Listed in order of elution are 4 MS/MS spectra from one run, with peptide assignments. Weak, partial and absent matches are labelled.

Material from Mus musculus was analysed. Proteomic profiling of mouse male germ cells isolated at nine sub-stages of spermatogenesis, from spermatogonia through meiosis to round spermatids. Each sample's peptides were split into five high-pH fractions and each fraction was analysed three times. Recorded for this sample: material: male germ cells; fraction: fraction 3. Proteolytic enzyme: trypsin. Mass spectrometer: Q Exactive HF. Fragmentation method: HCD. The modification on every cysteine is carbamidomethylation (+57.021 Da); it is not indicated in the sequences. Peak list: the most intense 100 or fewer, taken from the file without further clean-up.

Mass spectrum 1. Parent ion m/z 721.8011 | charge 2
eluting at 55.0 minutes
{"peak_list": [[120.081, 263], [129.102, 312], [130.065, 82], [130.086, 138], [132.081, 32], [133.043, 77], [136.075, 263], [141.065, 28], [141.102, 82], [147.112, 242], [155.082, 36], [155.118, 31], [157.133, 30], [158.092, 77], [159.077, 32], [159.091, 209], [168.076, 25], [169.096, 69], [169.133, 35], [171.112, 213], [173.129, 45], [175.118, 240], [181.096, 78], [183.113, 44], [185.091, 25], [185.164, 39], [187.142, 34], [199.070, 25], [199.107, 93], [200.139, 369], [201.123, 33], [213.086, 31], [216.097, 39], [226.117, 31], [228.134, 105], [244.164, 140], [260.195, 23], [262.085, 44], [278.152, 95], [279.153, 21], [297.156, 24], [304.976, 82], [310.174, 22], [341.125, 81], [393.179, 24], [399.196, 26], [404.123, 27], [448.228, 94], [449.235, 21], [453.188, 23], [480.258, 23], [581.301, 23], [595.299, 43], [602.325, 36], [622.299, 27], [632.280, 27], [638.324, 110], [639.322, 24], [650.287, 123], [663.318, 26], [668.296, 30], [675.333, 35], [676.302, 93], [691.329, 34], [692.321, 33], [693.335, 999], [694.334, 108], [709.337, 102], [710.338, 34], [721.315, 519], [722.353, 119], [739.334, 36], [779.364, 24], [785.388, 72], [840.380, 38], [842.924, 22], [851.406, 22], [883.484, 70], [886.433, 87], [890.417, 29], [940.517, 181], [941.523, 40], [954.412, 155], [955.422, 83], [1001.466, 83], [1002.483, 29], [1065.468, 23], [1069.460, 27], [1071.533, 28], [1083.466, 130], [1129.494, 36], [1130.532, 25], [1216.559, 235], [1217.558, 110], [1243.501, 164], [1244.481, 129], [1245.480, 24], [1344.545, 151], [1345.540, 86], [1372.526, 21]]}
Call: unknown

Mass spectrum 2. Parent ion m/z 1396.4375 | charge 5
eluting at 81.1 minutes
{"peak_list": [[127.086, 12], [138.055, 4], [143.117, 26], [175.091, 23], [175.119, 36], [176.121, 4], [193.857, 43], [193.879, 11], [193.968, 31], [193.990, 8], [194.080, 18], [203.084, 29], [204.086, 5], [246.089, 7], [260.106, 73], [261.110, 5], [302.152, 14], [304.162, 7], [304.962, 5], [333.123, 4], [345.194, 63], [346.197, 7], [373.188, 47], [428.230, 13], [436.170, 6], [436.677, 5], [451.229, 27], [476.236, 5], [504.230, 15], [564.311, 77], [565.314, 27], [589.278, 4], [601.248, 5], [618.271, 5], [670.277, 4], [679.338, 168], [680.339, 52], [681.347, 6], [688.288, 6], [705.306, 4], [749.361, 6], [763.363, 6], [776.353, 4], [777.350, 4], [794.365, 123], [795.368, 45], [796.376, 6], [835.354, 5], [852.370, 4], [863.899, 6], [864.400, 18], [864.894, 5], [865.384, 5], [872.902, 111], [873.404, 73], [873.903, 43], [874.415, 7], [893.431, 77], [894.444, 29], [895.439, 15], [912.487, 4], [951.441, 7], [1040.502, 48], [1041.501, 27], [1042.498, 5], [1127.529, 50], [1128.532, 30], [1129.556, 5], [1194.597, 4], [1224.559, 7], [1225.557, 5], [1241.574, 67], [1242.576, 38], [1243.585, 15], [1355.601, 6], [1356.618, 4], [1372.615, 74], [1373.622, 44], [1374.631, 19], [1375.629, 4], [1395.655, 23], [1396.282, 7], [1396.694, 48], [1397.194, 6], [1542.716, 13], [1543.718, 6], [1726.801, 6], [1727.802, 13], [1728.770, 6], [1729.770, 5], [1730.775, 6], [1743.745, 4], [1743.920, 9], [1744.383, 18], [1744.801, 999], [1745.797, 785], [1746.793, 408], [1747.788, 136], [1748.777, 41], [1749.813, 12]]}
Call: unidentified

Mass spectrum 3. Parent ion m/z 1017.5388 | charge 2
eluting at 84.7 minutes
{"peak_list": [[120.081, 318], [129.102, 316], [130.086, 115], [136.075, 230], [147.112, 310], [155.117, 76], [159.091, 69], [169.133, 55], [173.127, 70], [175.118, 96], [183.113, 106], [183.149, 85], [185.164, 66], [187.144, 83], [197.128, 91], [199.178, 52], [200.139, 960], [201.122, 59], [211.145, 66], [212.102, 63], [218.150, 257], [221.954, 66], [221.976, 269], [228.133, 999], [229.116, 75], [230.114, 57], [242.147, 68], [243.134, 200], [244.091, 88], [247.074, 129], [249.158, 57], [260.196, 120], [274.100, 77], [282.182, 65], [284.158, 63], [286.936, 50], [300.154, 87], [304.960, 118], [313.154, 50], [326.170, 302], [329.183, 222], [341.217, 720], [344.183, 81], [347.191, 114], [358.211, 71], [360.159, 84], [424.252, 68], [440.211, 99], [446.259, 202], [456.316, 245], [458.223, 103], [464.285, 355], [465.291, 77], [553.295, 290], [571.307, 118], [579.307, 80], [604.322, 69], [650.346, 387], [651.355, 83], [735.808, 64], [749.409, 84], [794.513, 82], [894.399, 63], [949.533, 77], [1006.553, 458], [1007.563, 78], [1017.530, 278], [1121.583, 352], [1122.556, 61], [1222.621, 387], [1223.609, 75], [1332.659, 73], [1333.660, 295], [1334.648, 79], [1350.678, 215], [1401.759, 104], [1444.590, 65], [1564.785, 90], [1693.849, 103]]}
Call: unknown

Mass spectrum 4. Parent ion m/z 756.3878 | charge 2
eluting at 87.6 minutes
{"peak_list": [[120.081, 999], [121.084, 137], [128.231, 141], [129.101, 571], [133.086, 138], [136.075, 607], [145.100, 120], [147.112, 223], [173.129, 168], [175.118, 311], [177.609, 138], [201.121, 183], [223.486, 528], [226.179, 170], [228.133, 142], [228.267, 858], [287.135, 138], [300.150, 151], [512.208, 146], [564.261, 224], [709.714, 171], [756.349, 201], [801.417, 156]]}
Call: unknown